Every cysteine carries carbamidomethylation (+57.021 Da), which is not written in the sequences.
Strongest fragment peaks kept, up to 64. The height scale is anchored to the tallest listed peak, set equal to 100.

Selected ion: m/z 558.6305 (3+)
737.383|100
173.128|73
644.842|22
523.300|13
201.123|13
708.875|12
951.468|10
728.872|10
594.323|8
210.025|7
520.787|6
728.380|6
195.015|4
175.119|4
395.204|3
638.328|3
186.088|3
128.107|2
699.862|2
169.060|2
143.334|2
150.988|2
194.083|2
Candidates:
  SLGQTFFRVDKYGR [98%]
PTMs: none
Formula: C76H116N22O21
Calculated monoisotopic mass: 1672.8685 Da
Precursor error: +0.7 ppm
Intensity explained: 57%
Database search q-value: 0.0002
Observed mass: 1672.870 Da
Order taken from the database: S1-L2, F7-V9, Y12-G13
Fragment matches:
ion	m/z
y1	175.119
y3	395.204
y4	523.300
y5	638.328
y8^2	520.787
y9^2	594.323
y10^2	644.842
y11^2	708.875
b2	201.123
y11-H2O^2	699.862
y12-H2O^2	728.380
y12-NH3^2	728.872
a2	173.128
GQ internal	186.088

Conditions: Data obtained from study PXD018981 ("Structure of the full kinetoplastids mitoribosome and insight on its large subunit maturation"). Organisms in this study: Leishmania tarentolae and Trypanosoma cruzi cruzi. Digestion protease: trypsin. The mass spectrometer used for acquisition was Q Exactive.